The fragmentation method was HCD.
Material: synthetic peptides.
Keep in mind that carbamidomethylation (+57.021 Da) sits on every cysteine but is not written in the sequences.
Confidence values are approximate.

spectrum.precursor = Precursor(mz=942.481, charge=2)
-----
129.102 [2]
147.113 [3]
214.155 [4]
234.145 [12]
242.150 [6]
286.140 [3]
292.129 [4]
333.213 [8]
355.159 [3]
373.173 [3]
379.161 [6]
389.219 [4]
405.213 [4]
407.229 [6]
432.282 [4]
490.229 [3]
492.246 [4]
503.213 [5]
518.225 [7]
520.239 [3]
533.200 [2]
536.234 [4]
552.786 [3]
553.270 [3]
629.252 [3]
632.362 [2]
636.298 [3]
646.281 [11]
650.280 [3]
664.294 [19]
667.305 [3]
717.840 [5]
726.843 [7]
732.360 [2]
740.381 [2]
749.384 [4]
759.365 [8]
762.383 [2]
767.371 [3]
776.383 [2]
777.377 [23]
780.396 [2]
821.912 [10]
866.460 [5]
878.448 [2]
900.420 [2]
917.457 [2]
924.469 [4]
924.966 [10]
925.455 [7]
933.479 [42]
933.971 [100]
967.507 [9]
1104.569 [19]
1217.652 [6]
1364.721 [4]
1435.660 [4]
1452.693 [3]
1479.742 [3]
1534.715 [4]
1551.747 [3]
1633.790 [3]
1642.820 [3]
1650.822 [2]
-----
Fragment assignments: [(933.971, "precursor-NH3²⁺"), (933.479, "precursor-H2O²⁺"), (1104.569, "y10"), (234.145, "y2"), (821.912, "y14²⁺"), (967.507, "y9"), (333.213, "y3"), (726.843, "b12²⁺"), (1217.652, "y11"), (242.150, "b2"), (866.460, "y8"), (717.840, "b12-H2O²⁺"), (503.213, "b4-NH3"), (1435.660, "b12-NH3"), (405.213, "b3"), (492.246, "a4"), (214.155, "a2"), (432.282, "y4"), (1364.721, "y12"), (1534.715, "b13-NH3"), (767.371, "b13-H2O²⁺"), (667.305, "b5"), (650.280, "b5-NH3"), (1642.820, "y14"), (1479.742, "y13"), (553.270, "b9²⁺"), (147.113, "y1"), (552.786, "y10²⁺"), (1452.693, "b12"), (1633.790, "b14-NH3"), (1551.747, "b13"), (520.239, "b4"), (917.457, "b7"), (900.420, "b7-NH3"), (780.396, "b6"), (632.362, "y6"), (762.383, "b6-H2O"), (1650.822, "b14"), (740.381, "y13²⁺"), (776.383, "b13²⁺"), (129.102, "y1-H2O"), (878.448, "y15²⁺")]
Peptide: QLYDFIHTSFAEVVSK
Confidence: 99%
Modified residues: none; Bonds covered: 14 of 15; Neutral mass: 1882.947 Da